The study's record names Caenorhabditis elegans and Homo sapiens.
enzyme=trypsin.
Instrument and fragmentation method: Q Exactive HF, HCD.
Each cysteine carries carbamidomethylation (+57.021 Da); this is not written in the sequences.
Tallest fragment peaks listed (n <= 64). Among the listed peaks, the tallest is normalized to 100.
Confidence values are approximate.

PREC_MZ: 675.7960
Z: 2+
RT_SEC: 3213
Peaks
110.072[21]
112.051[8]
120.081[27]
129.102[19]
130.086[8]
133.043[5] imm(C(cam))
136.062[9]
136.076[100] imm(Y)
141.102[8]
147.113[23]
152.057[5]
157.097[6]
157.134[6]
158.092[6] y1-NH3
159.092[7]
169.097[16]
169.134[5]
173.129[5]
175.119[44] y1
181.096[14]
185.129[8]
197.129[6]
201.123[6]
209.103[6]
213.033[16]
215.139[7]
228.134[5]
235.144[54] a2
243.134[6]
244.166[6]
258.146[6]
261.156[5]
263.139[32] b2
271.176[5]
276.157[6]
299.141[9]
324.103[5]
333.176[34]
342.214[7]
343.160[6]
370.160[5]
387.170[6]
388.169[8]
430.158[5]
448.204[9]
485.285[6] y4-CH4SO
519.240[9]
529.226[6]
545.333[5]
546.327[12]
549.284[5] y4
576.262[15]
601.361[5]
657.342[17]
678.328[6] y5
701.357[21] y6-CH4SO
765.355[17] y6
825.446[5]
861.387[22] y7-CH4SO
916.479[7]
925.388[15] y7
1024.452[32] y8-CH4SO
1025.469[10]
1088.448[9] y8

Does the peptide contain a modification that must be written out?
Yes, list oxidation on M9.

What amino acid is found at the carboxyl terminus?
Arginine, i.e. R.

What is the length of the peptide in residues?
10 residues in total.

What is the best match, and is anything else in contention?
{"VYYCSENLM[Oxidation]R": "firm"}

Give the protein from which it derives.
60S ribosome subunit biogenesis protein NIP7 homolog (C43E11.9, P91154, Caenorhabditis elegans), residues 44 to 53.